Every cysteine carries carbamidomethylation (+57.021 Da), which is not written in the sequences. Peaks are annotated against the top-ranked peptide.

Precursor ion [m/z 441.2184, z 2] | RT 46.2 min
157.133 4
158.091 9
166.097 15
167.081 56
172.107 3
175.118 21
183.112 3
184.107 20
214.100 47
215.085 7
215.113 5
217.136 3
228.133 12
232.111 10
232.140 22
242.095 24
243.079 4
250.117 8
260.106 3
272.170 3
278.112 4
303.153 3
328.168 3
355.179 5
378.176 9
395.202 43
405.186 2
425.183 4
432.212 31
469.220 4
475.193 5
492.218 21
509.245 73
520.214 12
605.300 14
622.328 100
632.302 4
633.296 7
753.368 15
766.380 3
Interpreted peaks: 158.091 y1-NH3; 175.118 y1; 215.113 y2-NH3; 228.133 internal LN; 232.111 a2; 232.140 y2; 242.095 b2-H2O; 243.079 b2-NH3; 250.117 internal NY-CO; 260.106 b2; 278.112 internal NY; 303.153 y5-NH3++; 355.179 b3-H2O; 378.176 y3-NH3; 395.202 y3; 432.212 precursor-H2O++; 469.220 b4-H2O; 492.218 y4-NH3; 509.245 y4; 605.300 y5-NH3; 622.328 y5; 753.368 y6
Call: QMLNYGR
Confidence: high
Mods: none
Molecular formula: C37H60N12O11S
Monoisotopic mass: 880.4225 Da
Precursor mass error: -0.3 ppm
Backbone bonds with an ion: 6 of 6
Measured neutral mass: 880.422 Da
Stretches of unproven order: none

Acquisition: Peptides were produced with trypsin as the protease. The spectra were recorded on Q Exactive.